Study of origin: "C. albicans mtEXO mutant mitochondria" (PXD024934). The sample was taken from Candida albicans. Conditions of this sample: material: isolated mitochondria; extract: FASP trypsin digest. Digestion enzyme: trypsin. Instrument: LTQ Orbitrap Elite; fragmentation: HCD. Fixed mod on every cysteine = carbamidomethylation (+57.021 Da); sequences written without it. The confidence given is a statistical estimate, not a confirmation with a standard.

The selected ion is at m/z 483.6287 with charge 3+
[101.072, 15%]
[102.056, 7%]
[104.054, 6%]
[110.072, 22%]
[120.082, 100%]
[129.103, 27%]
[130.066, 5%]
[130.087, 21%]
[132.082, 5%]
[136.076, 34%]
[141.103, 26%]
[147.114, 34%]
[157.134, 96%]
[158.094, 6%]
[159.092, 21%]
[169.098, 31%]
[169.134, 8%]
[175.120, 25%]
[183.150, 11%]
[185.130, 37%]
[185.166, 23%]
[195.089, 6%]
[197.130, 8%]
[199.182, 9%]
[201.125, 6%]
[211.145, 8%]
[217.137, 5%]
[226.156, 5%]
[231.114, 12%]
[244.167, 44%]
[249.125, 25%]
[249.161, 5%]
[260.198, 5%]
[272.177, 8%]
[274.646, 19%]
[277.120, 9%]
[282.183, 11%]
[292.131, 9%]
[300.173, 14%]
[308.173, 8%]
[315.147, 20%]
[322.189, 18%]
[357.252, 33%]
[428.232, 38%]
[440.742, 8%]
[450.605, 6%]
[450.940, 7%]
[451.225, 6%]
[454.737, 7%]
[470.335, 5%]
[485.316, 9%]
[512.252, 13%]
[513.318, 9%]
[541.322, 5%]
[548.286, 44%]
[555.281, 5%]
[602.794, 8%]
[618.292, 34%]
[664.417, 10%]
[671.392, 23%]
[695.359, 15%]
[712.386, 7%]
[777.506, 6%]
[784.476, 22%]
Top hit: VPAIYQLGHLPIK
Match confidence: 99%
Modifications: none
Precursor error: +6.3 ppm
Explained intensity: 21%
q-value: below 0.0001
Protein: Actin-related protein 2/3 complex subunit (ARC40, A0A1D8PT60)
Position in protein: 4-16
Protein's organism: Candida albicans
Measured neutral mass: 1447.864 Da
Residues the ladder does not order: A3-Q6, G8-H9
Peak identities:
[101.072, 15%] <Imm-Q>
[102.056, 7%] <?>
[104.054, 6%] <?>
[110.072, 22%] <Imm-H>
[120.082, 100%] <?>
[129.103, 27%] <y1-H2O>
[130.066, 5%] <?>
[130.087, 21%] <y1-NH3>
[132.082, 5%] <?>
[136.076, 34%] <Imm-Y>
[141.103, 26%] <?>
[147.114, 34%] <y1>
[157.134, 96%] <?>
[158.094, 6%] <?>
[159.092, 21%] <?>
[169.098, 31%] <?>
[169.134, 8%] <a2>
[175.120, 25%] <?>
[183.150, 11%] <?>
[185.130, 37%] <?>
[185.166, 23%] <?>
[195.089, 6%] <?>
[197.130, 8%] <b2>
[199.182, 9%] <?>
[201.125, 6%] <?>
[211.145, 8%] <?>
[217.137, 5%] <?>
[226.156, 5%] <?>
[231.114, 12%] <?>
[244.167, 44%] <?>
[249.125, 25%] <?>
[249.161, 5%] <?>
[260.198, 5%] <y2>
[272.177, 8%] <?>
[274.646, 19%] <?>
[277.120, 9%] <?>
[282.183, 11%] <?>
[292.131, 9%] <?>
[300.173, 14%] <?>
[308.173, 8%] <?>
[315.147, 20%] <?>
[322.189, 18%] <?>
[357.252, 33%] <y3>
[428.232, 38%] <?>
[440.742, 8%] <?>
[450.605, 6%] <y12^3+>
[450.940, 7%] <y12^3+ isotope>
[451.225, 6%] <?>
[454.737, 7%] <?>
[470.335, 5%] <y4>
[485.316, 9%] <?>
[512.252, 13%] <?>
[513.318, 9%] <?>
[541.322, 5%] <?>
[548.286, 44%] <?>
[555.281, 5%] <?>
[602.794, 8%] <?>
[618.292, 34%] <?>
[664.417, 10%] <y6>
[671.392, 23%] <?>
[695.359, 15%] <?>
[712.386, 7%] <?>
[777.506, 6%] <y7>
[784.476, 22%] <?>